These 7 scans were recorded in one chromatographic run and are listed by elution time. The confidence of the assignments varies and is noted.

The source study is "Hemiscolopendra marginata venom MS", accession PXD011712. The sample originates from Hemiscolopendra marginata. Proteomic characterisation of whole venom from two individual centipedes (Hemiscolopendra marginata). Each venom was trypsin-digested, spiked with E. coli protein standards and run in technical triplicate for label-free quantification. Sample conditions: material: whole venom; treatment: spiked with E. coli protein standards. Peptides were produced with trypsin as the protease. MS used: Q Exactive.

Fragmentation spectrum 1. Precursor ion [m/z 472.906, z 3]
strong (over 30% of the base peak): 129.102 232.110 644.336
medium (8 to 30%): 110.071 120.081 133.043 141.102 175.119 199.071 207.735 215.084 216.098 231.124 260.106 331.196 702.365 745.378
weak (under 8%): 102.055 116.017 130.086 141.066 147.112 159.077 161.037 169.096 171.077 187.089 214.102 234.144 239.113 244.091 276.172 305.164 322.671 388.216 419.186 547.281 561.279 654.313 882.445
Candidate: C(cam)VFKHTPKDER (prob. 0.99)
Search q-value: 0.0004
Assignments: 175.119 -> y1; 419.186 -> y3; 547.281 -> y4; 644.336 -> y5; 322.671 -> y5 2+; 745.378 -> y6; 882.445 -> y7; 260.106 -> b2; 654.313 -> b5-H2O; 133.043 -> a1; 232.110 -> a2; 239.113 -> HT internal; 276.172 -> FK internal; 102.055 -> imm. E; 110.071 -> imm. H; 120.081 -> imm. F

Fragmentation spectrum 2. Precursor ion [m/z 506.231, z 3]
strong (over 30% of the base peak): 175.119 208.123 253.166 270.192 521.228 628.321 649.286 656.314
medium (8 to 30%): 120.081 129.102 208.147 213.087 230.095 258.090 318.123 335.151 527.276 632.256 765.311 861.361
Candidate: LRPC(cam)EPDQWC(cam)R (prob. 0.99)
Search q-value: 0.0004
Assignments: 175.119 -> y1; 335.151 -> y2; 521.228 -> y3; 649.286 -> y4; 861.361 -> y6; 270.192 -> b2; 527.276 -> b4; 656.314 -> b5; 318.123 -> y2-NH3; 632.256 -> y4-NH3; 253.166 -> b2-NH3; 628.321 -> a5; 213.087 -> PD internal; 230.095 -> PC(cam)-CO internal; 258.090 -> PC(cam) internal

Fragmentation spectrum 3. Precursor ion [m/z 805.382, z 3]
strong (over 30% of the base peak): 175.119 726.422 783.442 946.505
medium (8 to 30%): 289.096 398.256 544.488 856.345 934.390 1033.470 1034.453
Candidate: NADDRQAYVFC(cam)QYGPGGNILR (prob. 0.90)
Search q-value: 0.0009
Assignments: 175.119 -> y1; 726.422 -> y7; 783.442 -> y8; 946.505 -> y9; 934.390 -> b8; 1033.470 -> b9; 289.096 -> C(cam)Q internal

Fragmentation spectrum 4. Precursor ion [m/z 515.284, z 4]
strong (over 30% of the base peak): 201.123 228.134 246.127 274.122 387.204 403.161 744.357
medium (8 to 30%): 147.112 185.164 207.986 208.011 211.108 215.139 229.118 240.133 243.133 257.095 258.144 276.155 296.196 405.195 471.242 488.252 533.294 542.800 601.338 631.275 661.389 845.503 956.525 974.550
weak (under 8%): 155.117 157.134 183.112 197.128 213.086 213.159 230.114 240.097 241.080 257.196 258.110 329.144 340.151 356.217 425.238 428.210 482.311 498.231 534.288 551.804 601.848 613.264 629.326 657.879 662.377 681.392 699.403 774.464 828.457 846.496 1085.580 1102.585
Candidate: IC(cam)LELDIVQEAIKKEEK (prob. 0.99)
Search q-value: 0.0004
Assignments: 147.112 -> y1; 276.155 -> y2; 405.195 -> y3; 533.294 -> y4; 661.389 -> y5; 774.464 -> y6; 845.503 -> y7; 974.550 -> y8; 551.804 -> y9 2+; 601.338 -> y10 2+; 657.879 -> y11 2+; 274.122 -> b2; 387.204 -> b3; 629.326 -> b5; 744.357 -> b6; 956.525 -> b8; 258.144 -> y2-H2O; 1085.580 -> y9-NH3; 542.800 -> y9-H2O 2+; 498.231 -> b4-H2O; 246.127 -> a2; 185.164 -> IV-CO internal; 201.123 -> LD-CO internal; 213.159 -> IV internal; 215.139 -> LE-CO internal; 228.134 -> VQ internal; 229.118 -> LD internal; 243.133 -> LE internal; 257.196 -> KK internal; 329.144 -> QEA internal; 356.217 -> LEL internal; 403.161 -> C(cam)LE internal; 428.210 -> VQEA internal; 471.242 -> LELD internal

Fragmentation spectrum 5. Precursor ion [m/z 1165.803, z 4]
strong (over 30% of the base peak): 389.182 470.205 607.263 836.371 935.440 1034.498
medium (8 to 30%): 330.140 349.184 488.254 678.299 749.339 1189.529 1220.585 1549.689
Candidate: unidentified

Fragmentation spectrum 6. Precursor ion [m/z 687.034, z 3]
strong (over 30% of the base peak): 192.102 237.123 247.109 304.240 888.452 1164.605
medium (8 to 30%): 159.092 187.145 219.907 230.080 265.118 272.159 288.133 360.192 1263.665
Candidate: YTIFTGLVYLPDKSQWK (prob. 0.90)
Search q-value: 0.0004
Assignments: 888.452 -> y7; 1164.605 -> y9; 1263.665 -> y10; 265.118 -> b2; 247.109 -> b2-H2O; 360.192 -> b3-H2O; 237.123 -> a2; 272.159 -> TGL internal; 159.092 -> imm. W

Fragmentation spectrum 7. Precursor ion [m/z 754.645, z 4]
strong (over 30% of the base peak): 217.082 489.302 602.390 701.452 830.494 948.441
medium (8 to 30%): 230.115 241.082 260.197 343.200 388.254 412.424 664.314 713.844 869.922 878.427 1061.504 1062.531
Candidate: LGDERYVDLHEVISELTSEEVITQIK (prob. 0.90)
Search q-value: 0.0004
Assignments: 260.197 -> y2; 388.254 -> y3; 489.302 -> y4; 602.390 -> y5; 701.452 -> y6; 830.494 -> y7; 948.441 -> b8; 664.314 -> b11 2+; 713.844 -> b12 2+; 878.427 -> b15 2+; 869.922 -> b15-NH3 2+; 217.082 -> SE internal